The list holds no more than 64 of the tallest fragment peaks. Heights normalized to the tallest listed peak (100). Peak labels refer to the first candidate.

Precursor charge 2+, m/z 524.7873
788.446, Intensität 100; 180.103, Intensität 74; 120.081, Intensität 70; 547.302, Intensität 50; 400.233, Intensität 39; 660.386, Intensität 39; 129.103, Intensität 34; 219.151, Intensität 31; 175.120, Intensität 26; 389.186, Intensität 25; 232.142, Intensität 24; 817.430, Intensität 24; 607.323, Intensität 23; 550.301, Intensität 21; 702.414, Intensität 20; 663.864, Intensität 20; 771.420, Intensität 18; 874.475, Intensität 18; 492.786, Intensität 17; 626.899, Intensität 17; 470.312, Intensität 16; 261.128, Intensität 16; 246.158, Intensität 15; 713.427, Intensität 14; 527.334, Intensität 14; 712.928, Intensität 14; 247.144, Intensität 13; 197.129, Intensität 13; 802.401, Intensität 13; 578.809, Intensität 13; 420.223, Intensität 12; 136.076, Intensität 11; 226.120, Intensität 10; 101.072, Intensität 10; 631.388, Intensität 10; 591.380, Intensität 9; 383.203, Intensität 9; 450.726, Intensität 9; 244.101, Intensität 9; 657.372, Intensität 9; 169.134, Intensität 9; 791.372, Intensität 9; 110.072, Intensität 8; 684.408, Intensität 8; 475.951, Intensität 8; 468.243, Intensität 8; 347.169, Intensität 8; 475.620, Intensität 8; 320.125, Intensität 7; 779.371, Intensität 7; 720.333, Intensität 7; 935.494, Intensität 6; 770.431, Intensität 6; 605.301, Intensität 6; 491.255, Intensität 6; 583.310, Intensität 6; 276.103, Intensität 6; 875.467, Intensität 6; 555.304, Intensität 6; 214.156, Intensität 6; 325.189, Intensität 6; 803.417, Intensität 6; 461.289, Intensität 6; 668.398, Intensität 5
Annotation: {"788.446": "y6+", "120.081": "immonium F", "547.302": "y4+", "400.233": "y3+", "660.386": "y5+", "175.120": "y1+", "389.186": "b3+", "771.420": "y6-NH3+", "492.786": "prec-CH4SO++", "261.128": "b2+", "197.129": "b2-CH4SO+", "101.072": "immonium Q", "383.203": "y3-NH3+", "468.243": "y7++", "325.189": "b3-CH4SO+"}
Peptide: LM[+15.9949]QIFPQR [firm]
Formula: C47H77N13O12S; Error: +6.2 ppm; Bonds covered: 6 of 7; Protein: Large ribosomal subunit protein uL13 (rplM, A0A8S0XVB5); Observed mass: 1047.560 Da; Order taken from the database: P6-Q7
Probably mixed in: IKLPDTIADNASSAR, 3+, precursor 524.62. Ions: y2+ 246.158, y4+ 420.223, y6+ 605.301, b6+ 668.398, y7+ 720.333, y8+ 791.372

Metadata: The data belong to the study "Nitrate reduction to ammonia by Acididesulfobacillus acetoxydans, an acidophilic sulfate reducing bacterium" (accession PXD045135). This one is from Acididesulfobacillus acetoxydans. Cleavage enzyme: trypsin. Instrument: Orbitrap Exploris 480; fragmentation: HCD.